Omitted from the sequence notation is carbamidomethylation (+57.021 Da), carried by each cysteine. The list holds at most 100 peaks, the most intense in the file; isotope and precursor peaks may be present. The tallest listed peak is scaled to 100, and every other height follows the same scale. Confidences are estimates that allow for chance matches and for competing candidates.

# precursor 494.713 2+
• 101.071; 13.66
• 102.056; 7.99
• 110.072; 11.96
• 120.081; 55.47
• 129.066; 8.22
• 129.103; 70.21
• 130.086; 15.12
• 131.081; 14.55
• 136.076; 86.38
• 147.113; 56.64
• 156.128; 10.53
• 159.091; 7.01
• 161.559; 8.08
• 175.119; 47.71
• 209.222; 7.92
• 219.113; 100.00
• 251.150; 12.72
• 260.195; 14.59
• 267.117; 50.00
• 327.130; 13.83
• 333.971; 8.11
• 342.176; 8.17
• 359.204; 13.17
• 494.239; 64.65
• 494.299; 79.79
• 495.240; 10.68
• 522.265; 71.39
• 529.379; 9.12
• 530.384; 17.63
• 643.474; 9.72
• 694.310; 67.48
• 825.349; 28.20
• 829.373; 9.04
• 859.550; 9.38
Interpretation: YMGDYPSR 99%
Modified residues: none
Chemical formula: C43H61N11O14S
Calculated monoisotopic mass: 987.4120 Da
Matched intensity: 37%
Bonds covered: 5 of 7
Neutral mass: 987.411 Da
Residues the ladder does not order: G3-D4, P6-S7
Peaks accounted for:
- immonium Y, 136.08
- y4, 522.27
- y6, 694.31
- a2, 267.12
- y1, 175.12
- y7, 825.35
- y3, 359.20
- y3-NH3, 342.18

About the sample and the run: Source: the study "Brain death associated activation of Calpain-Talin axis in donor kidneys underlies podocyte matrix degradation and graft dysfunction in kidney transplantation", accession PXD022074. Taxonomy: Homo sapiens. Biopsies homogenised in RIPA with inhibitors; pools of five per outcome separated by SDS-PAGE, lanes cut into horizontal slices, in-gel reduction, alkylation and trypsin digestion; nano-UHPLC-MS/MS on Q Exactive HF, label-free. Recorded for this sample: run type: fraction series; material: kidney cortex biopsy, pooled; fraction: gel slice 05. The digesting enzyme was trypsin. Data acquired on Q Exactive HF.